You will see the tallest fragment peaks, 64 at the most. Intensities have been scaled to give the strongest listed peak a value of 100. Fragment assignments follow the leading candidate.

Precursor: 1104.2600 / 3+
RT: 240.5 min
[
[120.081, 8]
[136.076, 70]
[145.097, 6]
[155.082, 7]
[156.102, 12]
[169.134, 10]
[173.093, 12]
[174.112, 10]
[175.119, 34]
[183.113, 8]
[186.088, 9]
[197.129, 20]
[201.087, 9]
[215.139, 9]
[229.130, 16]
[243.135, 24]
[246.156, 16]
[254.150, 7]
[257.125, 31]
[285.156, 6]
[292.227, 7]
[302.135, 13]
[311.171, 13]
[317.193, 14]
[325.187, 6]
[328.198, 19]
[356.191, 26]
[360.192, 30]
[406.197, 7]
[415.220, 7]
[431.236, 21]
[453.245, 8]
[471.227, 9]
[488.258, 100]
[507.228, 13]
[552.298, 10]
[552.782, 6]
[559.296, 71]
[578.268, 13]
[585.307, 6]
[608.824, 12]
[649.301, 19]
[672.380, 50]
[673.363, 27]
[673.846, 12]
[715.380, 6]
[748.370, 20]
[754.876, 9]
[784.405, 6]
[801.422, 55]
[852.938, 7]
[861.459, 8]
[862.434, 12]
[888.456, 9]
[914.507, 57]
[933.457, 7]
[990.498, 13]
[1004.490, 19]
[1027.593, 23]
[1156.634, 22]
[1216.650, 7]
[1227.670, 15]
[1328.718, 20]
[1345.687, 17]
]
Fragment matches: imm(Y) at 136.076 | internal TA-CO at 145.097 | internal TA-H2O at 155.082 | internal PV-CO at 169.134 | internal TA at 173.093 | y1 at 175.119 | internal NA at 186.088 | internal PV at 197.129 | internal AE at 201.087 | internal LT at 215.139 | y2-NH3 at 229.130 | internal LE at 243.135 | y2 at 246.156 | internal NAA at 257.125 | internal GVGA at 285.156 | internal TAE at 302.135 | y3 at 317.193 | internal VGAP at 325.187 | internal LAGN at 356.191 | internal PVY at 360.192 | internal LEY at 406.197 | internal LTAE at 415.220 | y4 at 431.236 | y5-NH3 at 471.227 | y5 at 488.258 | internal PVYM(+15.99) at 507.228 | y6 at 559.296 | internal PVYM(+15.99)A at 578.268 | internal PVYM(+15.99)AA at 649.301 | y7 at 672.380 | y8 at 801.422 | y9 at 914.507 | y10 at 1027.593 | y11 at 1156.634 | y12 at 1227.670 | y13 at 1328.718
Assignment: YRIGVGAPVYM(+15.99)AAVLEYLTAEILELAGNAAR
Probability: 90%
Modifications: oxidation on M11
Elemental formula: C150H240N38O44S
Explained intensity: 74%
Bond coverage: 13 of 30
From protein: Core histone macro-H2A.1 (MACROH2A1, O75367)
Residues: 39-69

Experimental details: Material from Homo sapiens was analysed. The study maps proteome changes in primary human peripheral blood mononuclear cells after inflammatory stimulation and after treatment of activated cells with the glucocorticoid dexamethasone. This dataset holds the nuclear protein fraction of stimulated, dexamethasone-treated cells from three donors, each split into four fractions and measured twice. Sample conditions: material: peripheral blood mononuclear cells; treatment: inflammatory stimulation plus dexamethasone; extract: nuclear proteins; method: Q Exactive LC-MS/MS. The peptides result from digestion with trypsin. The experiment used HCD for fragmentation.